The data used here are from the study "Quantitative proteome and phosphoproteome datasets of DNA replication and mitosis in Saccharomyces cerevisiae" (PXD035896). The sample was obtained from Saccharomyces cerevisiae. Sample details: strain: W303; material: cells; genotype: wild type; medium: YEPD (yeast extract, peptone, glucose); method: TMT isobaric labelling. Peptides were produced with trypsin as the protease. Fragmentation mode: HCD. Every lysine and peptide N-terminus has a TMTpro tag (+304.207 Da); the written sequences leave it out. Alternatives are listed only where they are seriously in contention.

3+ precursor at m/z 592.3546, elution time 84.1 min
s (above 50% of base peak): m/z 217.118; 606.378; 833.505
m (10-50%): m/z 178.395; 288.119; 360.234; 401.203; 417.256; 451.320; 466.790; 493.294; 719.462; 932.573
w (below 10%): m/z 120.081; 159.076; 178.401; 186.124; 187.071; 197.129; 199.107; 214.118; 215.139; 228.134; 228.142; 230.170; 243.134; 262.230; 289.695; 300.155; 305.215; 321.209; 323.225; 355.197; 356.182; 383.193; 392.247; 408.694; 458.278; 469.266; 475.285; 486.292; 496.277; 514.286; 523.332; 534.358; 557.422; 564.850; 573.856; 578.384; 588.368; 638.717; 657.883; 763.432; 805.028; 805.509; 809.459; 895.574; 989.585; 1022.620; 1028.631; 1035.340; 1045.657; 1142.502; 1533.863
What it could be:
* STLINVLTGELLPT (0.99)
Monoisotopic mass: 1774.0413 Da
Mass error: +0.4 ppm
Cleavages seen: 8 of 13
Termini: one end was not made by the enzyme
Order not shown by the fragments: T8-L12, P13-T14
Fragment annotation: y2 217.118 | b1 392.247 | b2 493.294 | b3 606.378 | b4 719.462 | b5 833.505 | b6 932.573 | b7 1045.657 | y2-H2O 199.107 | b2-H2O 475.285 | b3-H2O 588.368 | b7-NH3 1028.631 | a3 578.384 | a5 805.509 | internal-TG 159.076 | internal-NV-CO 186.124 | internal-GE 187.071 | internal-TL-H2O 197.129 | internal-NV 214.118 | internal-TL 215.139 | internal-IN 228.134 | internal-EL 243.134 | internal-TGE 288.119 | internal-GEL 300.155 | internal-LTGE 401.203 | whole tag 305.215